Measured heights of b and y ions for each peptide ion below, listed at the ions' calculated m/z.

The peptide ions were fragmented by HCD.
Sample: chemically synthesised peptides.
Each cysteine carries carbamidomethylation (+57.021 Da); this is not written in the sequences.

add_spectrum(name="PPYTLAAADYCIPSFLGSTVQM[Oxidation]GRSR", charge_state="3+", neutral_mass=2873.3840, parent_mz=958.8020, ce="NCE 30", peak_mz=[1116.5304, 987.9799, 900.4462, 1152.0490, 459.2238, 643.3450, 1081.0118, 1259.1149, 358.1761, 572.3079, 1045.4933, 175.1190, 1208.5911, 1340.6465, 950.4836, 785.4192, 769.8908, 714.3821, 906.4482, 1389.1729, 1063.5095, 195.1128], RelativeIntensity=[999, 844, 829, 787, 574, 548, 536, 450, 446, 431, 424, 422, 405, 388, 377, 330, 327, 308, 174, 166, 156, 118], assignment=["y20 2+", "y17 2+", "b9", "y21 2+", "b4", "b6", "y19 2+", "y23 2+", "b3", "b5", "y18 2+", "y1", "y22 2+", "y24 2+", "y8", "b8", "y14 2+", "b7", "y16 2+", "y25 2+", "b10", "b2"])

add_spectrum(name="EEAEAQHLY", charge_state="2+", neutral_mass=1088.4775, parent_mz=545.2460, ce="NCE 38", peak_mz=[432.2242, 182.0812, 259.0925, 631.3198, 295.1652, 831.3995, 760.3624, 560.2827, 330.1296, 316.1635, 459.1722, 960.4421, 416.2034, 530.2093], RelativeIntensity=[999, 418, 363, 332, 149, 145, 116, 85, 63, 13, 12, 10, 8, 7], assignment=["y3", "y1", "b2", "y5", "y2", "y7", "y6", "y4", "b3", "y5 2+", "b4", "y8", "y7 2+", "b5"])

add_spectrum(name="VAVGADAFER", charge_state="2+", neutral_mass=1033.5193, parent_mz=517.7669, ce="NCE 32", peak_mz=[765.3526, 171.1128, 864.4210, 522.2671, 637.2940, 935.4581, 708.3311, 175.1190, 451.2299, 432.7141, 270.1812, 304.1616, 327.2027, 354.6692, 383.1799, 319.1506, 468.2327, 398.2398], RelativeIntensity=[999, 493, 458, 240, 171, 168, 167, 74, 57, 37, 28, 17, 13, 5, 3, 2, 2, 2], assignment=["y7", "b2", "y8", "y4", "y5", "y9", "y6", "y1", "y3", "y8 2+", "b3", "y2", "b4", "y6 2+", "y7 2+", "y5 2+", "y9 2+", "b5"])

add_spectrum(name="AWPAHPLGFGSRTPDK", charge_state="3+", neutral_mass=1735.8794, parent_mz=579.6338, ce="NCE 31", peak_mz=[740.3888, 1174.6215, 587.8144, 258.1237, 656.3439, 964.4847, 147.1128, 691.8624, 760.3948, 1077.5687, 907.4632, 359.1925, 561.2800, 482.7460, 539.2880], RelativeIntensity=[999, 317, 258, 227, 190, 68, 60, 53, 48, 35, 14, 14, 13, 12, 12], assignment=["y14 2+", "y11", "y11 2+", "b2", "y12 2+", "y9", "y1", "y13 2+", "y7", "y10", "y8", "y3", "b11 2+", "y9 2+", "y10 2+"])

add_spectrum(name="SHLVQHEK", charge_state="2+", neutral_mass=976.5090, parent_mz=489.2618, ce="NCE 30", peak_mz=[225.0982, 753.4254, 147.1128, 640.3413, 338.1823, 445.7458, 413.2143, 702.3682, 276.1554], RelativeIntensity=[999, 632, 407, 327, 260, 245, 92, 78, 73], assignment=["b2", "y6", "y1", "y5", "b3", "y7 2+", "y3", "b6", "y2"])

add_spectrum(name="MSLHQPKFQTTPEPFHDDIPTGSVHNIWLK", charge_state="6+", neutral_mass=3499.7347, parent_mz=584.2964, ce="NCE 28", peak_mz=[659.3390, 626.3458, 734.7041, 147.1128, 597.2814, 810.4621, 527.2957, 599.8055, 417.8997, 577.8195, 405.7347, 650.3293, 549.2817, 577.9653, 673.4032, 712.9984, 466.2396, 260.1969, 446.2762, 469.2228, 866.4443, 988.5049, 1251.6844, 1053.5840, 219.0798, 532.2790, 702.3532, 626.9881, 498.7849, 797.9149, 763.3770, 1154.6317, 682.8879, 694.3341, 299.1443, 400.2061, 485.2524, 559.3602, 455.2689, 750.6931, 885.4376, 590.6275, 411.7182, 235.1150], RelativeIntensity=[999, 913, 481, 466, 392, 355, 340, 326, 323, 322, 314, 278, 273, 266, 266, 242, 235, 233, 223, 211, 191, 190, 180, 166, 145, 116, 115, 105, 102, 87, 83, 76, 75, 74, 73, 71, 70, 65, 53, 43, 36, 28, 25, 23], assignment=["y17 3+", "y11 2+", "y19 3+", "y1", "b5", "y6", "y9 2+", "b10 2+", "y11 3+", "y10 2+", "y6 2+", "b11 2+", "b9 2+", "y15 3+", "y5", "b18 3+", "b12 3+", "y2", "y3", "b4", "y15 2+", "y17 2+", "y11", "y9", "b2", "y14 3+", "y18 3+", "y16 3+", "y8 2+", "y14 2+", "b13 2+", "y10", "y12 2+", "b6", "b5 2+", "b10 3+", "b8 2+", "y4", "y7 2+", "b19 3+", "b15 2+", "b15 3+", "b7 2+", "b4 2+"])

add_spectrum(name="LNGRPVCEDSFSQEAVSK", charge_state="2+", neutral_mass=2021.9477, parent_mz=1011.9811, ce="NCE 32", peak_mz=[234.1448, 1041.4781, 810.3596, 333.2133, 404.2504, 441.2568, 1275.5786, 1619.7118, 1690.7489, 1362.6107, 147.1128, 533.2930, 845.8781, 745.8383, 1128.5103, 1789.8174, 637.3780, 982.4840, 681.8090, 926.4512, 1490.6693, 564.7587, 748.3835, 638.2930, 898.4176, 1582.7053, 895.4520, 661.3515, 228.1343, 797.4087, 1386.5842, 1097.5110, 791.8563, 1876.8494, 521.2427, 955.4391], RelativeIntensity=[999, 510, 443, 395, 390, 341, 339, 252, 243, 234, 226, 188, 187, 177, 171, 158, 157, 157, 154, 138, 130, 128, 114, 86, 83, 80, 71, 66, 59, 52, 45, 36, 30, 27, 25, 19], assignment=["y2", "b9", "b14 2+", "y3", "y4", "b4", "b11", "b14", "b15", "b12", "y1", "y5", "b15 2+", "b13 2+", "b10", "b16", "b6", "y9", "b12 2+", "b8", "b13", "b10 2+", "y7", "b11 2+", "y16 2+", "y14", "y8", "y6", "b2", "b7", "y12", "y10", "y14 2+", "b17", "b9 2+", "y17 2+"])

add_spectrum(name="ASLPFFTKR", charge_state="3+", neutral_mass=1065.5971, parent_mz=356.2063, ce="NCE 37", peak_mz=[551.3300, 698.3984, 175.1190, 795.4512, 404.2616, 398.2292, 159.0764, 303.2139, 349.7029, 276.1686, 663.3501, 202.6344], RelativeIntensity=[999, 982, 569, 325, 316, 119, 105, 100, 70, 37, 15, 4], assignment=["y4", "y5", "y1", "y6", "y3", "y6 2+", "b2", "y2", "y5 2+", "y4 2+", "b6", "y3 2+"])

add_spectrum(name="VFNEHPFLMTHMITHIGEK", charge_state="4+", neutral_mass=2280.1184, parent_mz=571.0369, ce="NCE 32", peak_mz=[827.9258, 147.1128, 728.0239, 679.0011, 797.4516, 684.3675, 928.4921, 333.1768, 533.2791, 446.2609, 779.3995, 896.4553, 247.1441, 705.8652, 583.3198, 597.9726, 1065.5510, 552.2863], RelativeIntensity=[999, 495, 464, 351, 348, 336, 326, 273, 267, 185, 181, 99, 98, 93, 92, 85, 72, 70], assignment=["y14 2+", "y1", "y18 3+", "y17 3+", "y7", "y6", "y8", "y3", "y9 2+", "y4", "y13 2+", "y15 2+", "b2", "y12 2+", "y5", "y15 3+", "y9", "y14 3+"])